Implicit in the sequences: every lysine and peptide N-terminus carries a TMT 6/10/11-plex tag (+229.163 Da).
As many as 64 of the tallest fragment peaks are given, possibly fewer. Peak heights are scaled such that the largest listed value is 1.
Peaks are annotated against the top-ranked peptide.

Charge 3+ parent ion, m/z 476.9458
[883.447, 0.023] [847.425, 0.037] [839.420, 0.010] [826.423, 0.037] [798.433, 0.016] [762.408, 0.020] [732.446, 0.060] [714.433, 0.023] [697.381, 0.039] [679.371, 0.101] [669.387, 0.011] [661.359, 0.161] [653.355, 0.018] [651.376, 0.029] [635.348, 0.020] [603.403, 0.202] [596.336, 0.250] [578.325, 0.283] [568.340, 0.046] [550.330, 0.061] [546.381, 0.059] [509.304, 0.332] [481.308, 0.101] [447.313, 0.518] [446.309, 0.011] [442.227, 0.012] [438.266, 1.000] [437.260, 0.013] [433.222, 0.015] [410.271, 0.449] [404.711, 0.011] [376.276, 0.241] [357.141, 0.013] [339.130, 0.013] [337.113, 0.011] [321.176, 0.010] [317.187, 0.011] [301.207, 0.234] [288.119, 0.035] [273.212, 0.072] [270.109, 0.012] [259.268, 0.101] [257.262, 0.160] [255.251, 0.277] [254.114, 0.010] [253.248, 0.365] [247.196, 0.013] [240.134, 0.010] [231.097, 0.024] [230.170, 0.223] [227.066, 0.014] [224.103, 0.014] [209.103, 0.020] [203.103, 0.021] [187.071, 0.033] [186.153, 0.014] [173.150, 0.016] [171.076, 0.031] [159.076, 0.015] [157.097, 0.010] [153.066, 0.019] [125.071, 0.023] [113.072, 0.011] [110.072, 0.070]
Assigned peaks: 110.072 (Imm-H), 157.097 (GV internal), 159.076 (AS internal), 187.071 (EG internal), 203.103 (TE-CO internal), 209.103 (HA internal), 230.170 (tag ion), 231.097 (TE internal), 270.109 (TEG-H2O internal), 273.212 (a1+), 288.119 (TEG internal), 301.207 (b1+), 376.276 (y1+), 404.711 (b6-H2O++), 410.271 (a2+), 433.222 (b7-H2O++), 438.266 (b2+), 442.227 (b7++), 447.313 (y2+), 481.308 (a3+), 509.304 (b3+), 546.381 (y3+), 568.340 (a4+), 578.325 (b4-H2O+), 596.336 (b4+), 603.403 (y4+), 669.387 (a5+), 679.371 (b5-H2O+), 697.381 (b5+), 714.433 (y5-H2O+), 732.446 (y5+), 798.433 (a6+), 826.423 (b6+), 883.447 (b7+)
Peptide: AHASTEGVAK 99%
Modified residues: only the fixed ones | Monoisotopic mass: 1427.8138 Da | Precursor mass error: +1.2 ppm | Matched intensity: 75% | Bond coverage: 9 of 9 | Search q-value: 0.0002 | Observed mass: 1427.816 Da | Order not shown by the fragments: none

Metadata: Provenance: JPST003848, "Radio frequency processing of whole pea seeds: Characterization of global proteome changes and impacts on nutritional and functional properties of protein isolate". Origin (species): Lathyrus oleraceus subsp. oleraceus. Sample conditions: material: seed protein isolate. Protease used: trypsin. Measured on Q Exactive.